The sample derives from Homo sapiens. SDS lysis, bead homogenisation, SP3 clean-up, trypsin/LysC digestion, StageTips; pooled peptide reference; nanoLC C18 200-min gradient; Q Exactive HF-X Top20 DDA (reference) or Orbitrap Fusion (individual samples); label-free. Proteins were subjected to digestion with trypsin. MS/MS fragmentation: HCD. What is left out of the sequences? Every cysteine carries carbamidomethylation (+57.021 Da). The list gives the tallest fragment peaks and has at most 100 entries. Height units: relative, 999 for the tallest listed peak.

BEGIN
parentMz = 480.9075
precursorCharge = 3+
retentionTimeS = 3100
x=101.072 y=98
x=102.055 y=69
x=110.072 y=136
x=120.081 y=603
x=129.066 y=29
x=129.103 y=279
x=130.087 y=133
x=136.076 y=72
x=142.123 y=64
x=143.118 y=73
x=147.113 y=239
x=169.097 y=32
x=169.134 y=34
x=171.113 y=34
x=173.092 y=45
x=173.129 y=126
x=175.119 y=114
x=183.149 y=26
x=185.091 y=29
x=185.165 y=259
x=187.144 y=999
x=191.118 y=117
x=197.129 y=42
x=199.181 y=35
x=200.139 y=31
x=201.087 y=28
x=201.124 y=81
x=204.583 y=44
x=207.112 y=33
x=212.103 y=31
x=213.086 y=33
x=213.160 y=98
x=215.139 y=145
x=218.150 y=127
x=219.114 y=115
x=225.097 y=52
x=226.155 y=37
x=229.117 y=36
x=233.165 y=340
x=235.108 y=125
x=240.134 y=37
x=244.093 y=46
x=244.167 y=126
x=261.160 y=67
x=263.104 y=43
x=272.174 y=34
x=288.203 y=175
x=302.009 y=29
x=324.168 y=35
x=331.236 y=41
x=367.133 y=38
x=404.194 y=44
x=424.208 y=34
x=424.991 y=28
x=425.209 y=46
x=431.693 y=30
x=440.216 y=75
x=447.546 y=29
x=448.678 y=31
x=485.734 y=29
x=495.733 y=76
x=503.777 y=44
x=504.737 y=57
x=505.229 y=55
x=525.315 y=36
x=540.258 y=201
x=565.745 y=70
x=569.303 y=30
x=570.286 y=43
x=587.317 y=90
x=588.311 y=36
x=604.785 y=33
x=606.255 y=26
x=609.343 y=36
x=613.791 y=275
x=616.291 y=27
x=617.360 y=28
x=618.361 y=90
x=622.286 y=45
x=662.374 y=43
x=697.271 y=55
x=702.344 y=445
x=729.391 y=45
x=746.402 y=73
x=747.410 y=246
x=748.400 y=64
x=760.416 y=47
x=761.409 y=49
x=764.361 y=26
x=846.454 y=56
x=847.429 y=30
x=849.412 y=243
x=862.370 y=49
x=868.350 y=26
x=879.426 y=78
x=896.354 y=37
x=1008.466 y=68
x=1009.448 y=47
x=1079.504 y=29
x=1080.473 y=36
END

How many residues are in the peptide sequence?
Residue count: 13.

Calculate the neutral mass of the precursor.
First m/z − 1.00728, then × 3: 1439.701 Da.

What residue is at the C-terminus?
That is lysine (K).

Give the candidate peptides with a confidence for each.
TIFAEGCHGHLAK (0.99)

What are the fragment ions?
147.113 y1, 218.150 y2, 331.236 y3, 525.315 y5, 662.374 y6, 879.426 y8, 440.216 y8++, 1008.466 y9, 504.737 y9++, 1079.504 y10, 540.258 y10++, 613.791 y11++, 215.139 b2, 129.103 y1-H2O, 130.087 y1-NH3, 200.139 y2-H2O, 201.124 y2-NH3, 495.733 y9-H2O++, 604.785 y11-H2O++, 197.129 b2-H2O, 187.144 a2, 102.055 immonium E, 110.072 immonium H, 120.081 immonium F

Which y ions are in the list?
y1, y2, y3, y5, y6, y8, y9, y10 and y11.

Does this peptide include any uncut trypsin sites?
None.

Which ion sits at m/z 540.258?
That peak, m/z 540.258, is y10++: the last 10 residues (AEGCHGHLAK), charge 2+.

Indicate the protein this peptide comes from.
Electron transfer flavoprotein-ubiquinone oxidoreductase, mitochondrial (ETFDH, Q16134), residues 242 to 254.